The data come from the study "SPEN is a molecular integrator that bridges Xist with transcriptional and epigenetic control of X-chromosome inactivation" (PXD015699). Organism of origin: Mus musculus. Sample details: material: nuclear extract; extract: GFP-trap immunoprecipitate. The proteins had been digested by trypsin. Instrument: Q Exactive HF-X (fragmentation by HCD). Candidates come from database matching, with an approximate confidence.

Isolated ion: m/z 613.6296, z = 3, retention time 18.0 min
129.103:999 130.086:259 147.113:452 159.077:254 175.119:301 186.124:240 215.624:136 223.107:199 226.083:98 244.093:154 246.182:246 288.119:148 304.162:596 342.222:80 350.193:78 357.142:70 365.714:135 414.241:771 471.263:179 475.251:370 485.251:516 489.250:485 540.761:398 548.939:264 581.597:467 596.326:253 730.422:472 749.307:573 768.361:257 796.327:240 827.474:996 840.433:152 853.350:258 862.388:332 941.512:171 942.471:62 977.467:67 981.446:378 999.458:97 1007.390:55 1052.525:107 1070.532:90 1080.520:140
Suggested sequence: NRKPADSAHITNDDER (confidence 90%)
Modifications: none
Calculated monoisotopic mass: 1837.8667 Da
Backbone bonds with an ion: 5 of 15
Protein's organism: Mus musculus
Neutral mass: 1837.867 Da
Ions assigned:
129.103 999 unknown
130.086 259 unknown
147.113 452 unknown
159.077 254 unknown
175.119 301 y1
186.124 240 unknown
215.624 136 unknown
223.107 199 unknown
226.083 98 unknown
244.093 154 unknown
246.182 246 unknown
288.119 148 unknown
304.162 596 y2
342.222 80 unknown
350.193 78 unknown
357.142 70 unknown
365.714 135 unknown
414.241 771 unknown
471.263 179 unknown
475.251 370 unknown
485.251 516 unknown
489.250 485 b9 2+
540.761 398 unknown
548.939 264 unknown
581.597 467 unknown
596.326 253 unknown
730.422 472 unknown
749.307 573 y6
768.361 257 b14 2+
796.327 240 unknown
827.474 996 unknown
840.433 152 b8
853.350 258 unknown
862.388 332 y7
941.512 171 unknown
942.471 62 unknown
977.467 67 unknown
981.446 378 y8-H2O
999.458 97 y8
1007.390 55 unknown
1052.525 107 unknown
1070.532 90 unknown
1080.520 140 unknown